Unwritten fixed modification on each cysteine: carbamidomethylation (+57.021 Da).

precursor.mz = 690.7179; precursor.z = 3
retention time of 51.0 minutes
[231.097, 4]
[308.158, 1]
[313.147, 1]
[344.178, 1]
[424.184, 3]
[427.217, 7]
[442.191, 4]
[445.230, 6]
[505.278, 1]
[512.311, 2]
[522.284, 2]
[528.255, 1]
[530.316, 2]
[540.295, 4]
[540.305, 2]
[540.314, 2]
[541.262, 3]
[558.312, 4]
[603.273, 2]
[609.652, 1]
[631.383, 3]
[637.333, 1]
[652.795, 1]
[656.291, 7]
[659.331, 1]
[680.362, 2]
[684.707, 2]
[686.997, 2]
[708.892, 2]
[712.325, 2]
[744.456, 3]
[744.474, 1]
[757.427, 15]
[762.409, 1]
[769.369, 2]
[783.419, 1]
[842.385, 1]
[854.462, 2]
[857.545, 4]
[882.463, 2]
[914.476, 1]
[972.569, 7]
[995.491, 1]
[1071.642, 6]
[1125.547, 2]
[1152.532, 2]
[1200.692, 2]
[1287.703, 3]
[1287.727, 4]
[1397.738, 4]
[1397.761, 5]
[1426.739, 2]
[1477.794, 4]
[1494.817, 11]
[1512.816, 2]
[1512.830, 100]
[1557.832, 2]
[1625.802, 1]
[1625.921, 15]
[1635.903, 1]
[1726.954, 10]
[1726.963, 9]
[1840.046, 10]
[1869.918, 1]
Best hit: TEITIPQSQ[+0.9840]VDLLNELKK
Assignment confidence: 0.98
PTMs: deamidation on Q9
Chemical formula: C91H156N22O32
Calculated mass: 2069.1256 Da
Matched intensity: 70%
Bond coverage: 11 of 17
From protein: Periplasmic beta-glucosidase (bglX, A0A3M7L6Z4)
Protein positions: 527-544
Species: Chryseobacterium nematophagum
Neutral mass: 2069.132 Da
Residues whose order the peaks leave open: T1-E2, P6-Q7, N14-K18
Peak annotations: 1512.830 (y13+), 1625.921 (y14+), 1494.817 (y13-H2O+), 1840.046 (y16+), 1726.963 (y15+), 427.217 (b4-H2O+), 972.569 (y8+), 656.291 (internal PQSQ[+0.9840]VD), 1071.642 (y9+), 445.230 (b4+), 1397.761 (y12-H2O+), 1287.727 (y11+), 857.545 (y7+), 442.191 (internal PQSQ[+0.9840]), 558.312 (b5+), 231.097 (b2+), 744.456 (y6+), 541.262 (internal PQSQ[+0.9840]V), 631.383 (y5+), 540.305 (b5-H2O+), 530.316 (a5+), 1200.692 (y10+), 684.707 (precursor-H2O+++), 344.178 (b3+), 783.419 (b7+)

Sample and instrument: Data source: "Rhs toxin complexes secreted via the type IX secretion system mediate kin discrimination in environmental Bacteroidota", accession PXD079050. Organism: Chryseobacterium nematophagum. Sample details: material: culture supernatant (secreted proteins); time: overnight culture; extract: TCA precipitation. Proteolysis: trypsin. Instrument of acquisition: timsTOF HT.